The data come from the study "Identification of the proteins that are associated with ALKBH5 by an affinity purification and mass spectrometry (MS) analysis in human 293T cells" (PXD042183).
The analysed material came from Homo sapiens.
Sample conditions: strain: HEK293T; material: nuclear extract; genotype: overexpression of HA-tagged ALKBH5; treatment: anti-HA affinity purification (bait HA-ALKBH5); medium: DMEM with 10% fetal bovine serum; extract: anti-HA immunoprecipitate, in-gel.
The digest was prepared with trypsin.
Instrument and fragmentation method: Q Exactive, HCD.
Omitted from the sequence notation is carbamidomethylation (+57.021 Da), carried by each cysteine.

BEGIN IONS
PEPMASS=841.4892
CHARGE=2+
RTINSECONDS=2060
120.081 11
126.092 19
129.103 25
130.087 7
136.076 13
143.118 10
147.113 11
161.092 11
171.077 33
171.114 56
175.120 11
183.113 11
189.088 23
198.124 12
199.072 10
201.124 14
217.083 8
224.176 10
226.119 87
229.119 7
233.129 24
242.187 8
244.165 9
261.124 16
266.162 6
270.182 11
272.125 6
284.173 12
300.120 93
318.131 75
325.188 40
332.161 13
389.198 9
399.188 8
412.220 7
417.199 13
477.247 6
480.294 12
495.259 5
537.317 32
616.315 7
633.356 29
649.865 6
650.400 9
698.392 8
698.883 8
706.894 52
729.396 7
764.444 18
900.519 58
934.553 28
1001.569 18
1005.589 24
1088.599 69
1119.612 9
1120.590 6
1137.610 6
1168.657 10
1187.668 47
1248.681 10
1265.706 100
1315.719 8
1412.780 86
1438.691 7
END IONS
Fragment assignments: 175.120: y1; 900.519: y8; 1001.569: y9; 1088.599: y10; 1187.668: y11; 1315.719: y12; 1412.780: y13; 706.894: y13++; 171.114: b1; 270.182: b2; 143.118: a1; 242.187: a2; 325.188: VPQ internal; 412.220: PQVS internal
Proposed sequence: [Acetyl]-KVPQVSTPTLVEVSR (45%); K[Acetyl]VPQVSTPTLVEVSR (10%)